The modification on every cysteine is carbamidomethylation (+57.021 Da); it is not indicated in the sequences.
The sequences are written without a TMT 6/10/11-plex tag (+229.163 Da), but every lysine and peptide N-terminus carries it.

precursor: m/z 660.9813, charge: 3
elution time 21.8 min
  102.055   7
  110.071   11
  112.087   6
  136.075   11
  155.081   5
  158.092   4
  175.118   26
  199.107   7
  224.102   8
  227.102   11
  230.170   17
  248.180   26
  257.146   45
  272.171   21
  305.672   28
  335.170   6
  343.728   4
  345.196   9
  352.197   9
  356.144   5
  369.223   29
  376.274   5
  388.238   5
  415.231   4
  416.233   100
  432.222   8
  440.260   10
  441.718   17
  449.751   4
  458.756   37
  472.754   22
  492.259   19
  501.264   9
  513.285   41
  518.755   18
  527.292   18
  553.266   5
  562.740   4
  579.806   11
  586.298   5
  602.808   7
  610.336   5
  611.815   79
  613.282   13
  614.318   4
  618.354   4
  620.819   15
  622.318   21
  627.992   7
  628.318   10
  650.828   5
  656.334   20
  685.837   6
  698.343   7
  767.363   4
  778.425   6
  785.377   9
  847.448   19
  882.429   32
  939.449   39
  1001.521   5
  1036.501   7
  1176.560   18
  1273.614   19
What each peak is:
| m/z | ion |
|---|---|
| 175.12 | y1 |
| 272.17 | y2 |
| 369.22 | y3 |
| 440.26 | y4 |
| 527.29 | y5 |
| 656.33 | y6 |
| 785.38 | y7 |
| 882.43 | y8 |
| 441.72 | y8 2+ |
| 939.45 | y9 |
| 1036.50 | y10 |
| 518.76 | y10 2+ |
| 345.20 | b1 |
| 416.23 | b2 |
| 513.29 | b3 |
| 610.34 | b4 |
| 778.43 | b6 |
| 158.09 | y1-NH3 |
| 352.20 | y3-NH3 |
| 767.36 | y7-H2O |
| 553.27 | y11-H3PO4 2+ |
| 1176.56 | y12-H3PO4 |
| 1273.61 | y13-H3PO4 |
| 685.84 | y14-H3PO4 2+ |
| 847.45 | b7-H3PO4 |
| 1001.52 | b9-H3PO4 |
| 388.24 | a2 |
| 628.32 | parent-H3PO4 3+ |
| 155.08 | internal-PG |
| 199.11 | internal-PE-CO |
| 227.10 | internal-PE |
| 356.14 | internal-PEE |
| 102.06 | immonium E |
| 112.09 | immonium R-NH3 |
| 230.17 | tag ion |
Plausible peptides:
* DAPPPAS(ph)PGPEESAPPR: 99%
Elemental formula: C80[13C]4H131N21[15N]O31P
Taxon: Danio rerio
Measured neutral mass: 1979.922 Da

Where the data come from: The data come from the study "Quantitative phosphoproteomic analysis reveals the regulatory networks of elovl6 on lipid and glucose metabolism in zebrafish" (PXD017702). Organism: Danio rerio. Sample details: material: liver; extract: IMAC phosphopeptide enrichment; tmt mix: wild type and elovl6 knockout livers. Proteolysis was carried out with trypsin. Acquired on Q Exactive Plus with HCD.